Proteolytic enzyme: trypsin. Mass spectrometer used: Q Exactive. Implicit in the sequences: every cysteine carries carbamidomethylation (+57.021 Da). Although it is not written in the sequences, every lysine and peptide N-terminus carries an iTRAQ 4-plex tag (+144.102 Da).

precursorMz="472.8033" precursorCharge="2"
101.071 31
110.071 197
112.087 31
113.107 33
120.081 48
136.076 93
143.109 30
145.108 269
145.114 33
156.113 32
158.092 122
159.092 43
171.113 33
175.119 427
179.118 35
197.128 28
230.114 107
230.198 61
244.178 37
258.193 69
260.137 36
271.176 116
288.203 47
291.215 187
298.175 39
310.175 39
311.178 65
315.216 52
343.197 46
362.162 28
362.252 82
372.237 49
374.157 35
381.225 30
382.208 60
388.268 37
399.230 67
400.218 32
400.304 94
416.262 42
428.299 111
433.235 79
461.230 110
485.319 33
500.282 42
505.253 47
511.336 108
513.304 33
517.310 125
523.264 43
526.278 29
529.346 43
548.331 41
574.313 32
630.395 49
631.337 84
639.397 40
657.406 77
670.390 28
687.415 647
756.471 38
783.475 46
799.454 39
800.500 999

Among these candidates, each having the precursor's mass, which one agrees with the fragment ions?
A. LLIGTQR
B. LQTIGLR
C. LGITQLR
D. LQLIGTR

LGITQLR, option C.

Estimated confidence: firm, 99%
Ion assignments:
m/z 101.07: immonium Q
m/z 112.09: immonium R-NH3
m/z 145.11: cleaved tag
m/z 158.09: y1-NH3
m/z 171.11: int GI
m/z 175.12: y1
m/z 230.11: int TQ
m/z 230.20: a1
m/z 258.19: b1
m/z 271.18: y2-NH3
m/z 288.20: y2
m/z 315.22: b2
m/z 343.20: int ITQ
m/z 400.22: int GITQ
m/z 400.30: a3
m/z 416.26: y3
m/z 428.30: b3
m/z 500.28: y4-NH3
m/z 511.34: b4-H2O
m/z 517.31: y4
m/z 529.35: b4
m/z 630.40: y5
m/z 639.40: b5-H2O
m/z 657.41: b5
m/z 670.39: y6-NH3
m/z 687.42: y6